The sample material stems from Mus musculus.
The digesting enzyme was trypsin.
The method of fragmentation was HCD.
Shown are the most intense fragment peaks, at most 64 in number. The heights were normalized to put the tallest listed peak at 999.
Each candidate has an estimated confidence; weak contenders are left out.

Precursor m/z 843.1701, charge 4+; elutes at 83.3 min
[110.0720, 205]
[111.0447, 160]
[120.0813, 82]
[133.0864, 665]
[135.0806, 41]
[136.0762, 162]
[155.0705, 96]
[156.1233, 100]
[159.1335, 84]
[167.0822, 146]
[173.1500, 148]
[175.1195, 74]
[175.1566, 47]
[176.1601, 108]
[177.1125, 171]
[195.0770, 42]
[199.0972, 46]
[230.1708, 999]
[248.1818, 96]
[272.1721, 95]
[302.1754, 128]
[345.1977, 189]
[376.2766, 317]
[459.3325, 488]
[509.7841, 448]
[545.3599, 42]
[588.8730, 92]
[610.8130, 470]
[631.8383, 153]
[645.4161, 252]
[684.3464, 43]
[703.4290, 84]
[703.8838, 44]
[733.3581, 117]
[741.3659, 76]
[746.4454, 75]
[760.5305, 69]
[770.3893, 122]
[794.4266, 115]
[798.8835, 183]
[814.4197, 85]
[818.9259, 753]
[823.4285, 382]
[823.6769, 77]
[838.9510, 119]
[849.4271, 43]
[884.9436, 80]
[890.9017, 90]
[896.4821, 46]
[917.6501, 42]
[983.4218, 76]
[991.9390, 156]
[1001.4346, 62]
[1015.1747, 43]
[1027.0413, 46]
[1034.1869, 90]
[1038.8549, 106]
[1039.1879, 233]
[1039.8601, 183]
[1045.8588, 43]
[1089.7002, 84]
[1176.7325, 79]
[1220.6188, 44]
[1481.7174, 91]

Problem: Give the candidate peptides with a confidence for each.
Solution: (+229.16)-DSGK(+229.16)GDSDFNDS(+79.97)DSDISGDALK(+229.16)K(+229.16)
Reliability: probable
Other candidates: (+229.16)-DSGK(+229.16)GDSDFNDSDS(+79.97)DISGDALK(+229.16)K(+229.16) (outside chance)
Same sequence; the site is what is uncertain.

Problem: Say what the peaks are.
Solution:
ion	m/z
immonium F	120.08
intact tag	230.17
b1	345.20
y1	376.28
y4^2	459.33
b6^2	509.78
y6^2	545.36
y7^2	588.87
b8^2	610.81
y8^2	645.42
b9^2	684.35
b10^2	741.37
y10^2	746.45
b11^2	798.88
b13-H3PO4^2	890.90
y4	917.65
b14^2	983.42
b15-H3PO4^2	991.94
y6	1089.70
y7	1176.73
b8	1220.62
b10	1481.72

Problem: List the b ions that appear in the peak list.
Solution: b1, b6, b8, b9, b10, b11 and b14.

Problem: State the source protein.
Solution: Protocadherin-8 (Pcdh8, Q7TSK3), residues 915 to 937.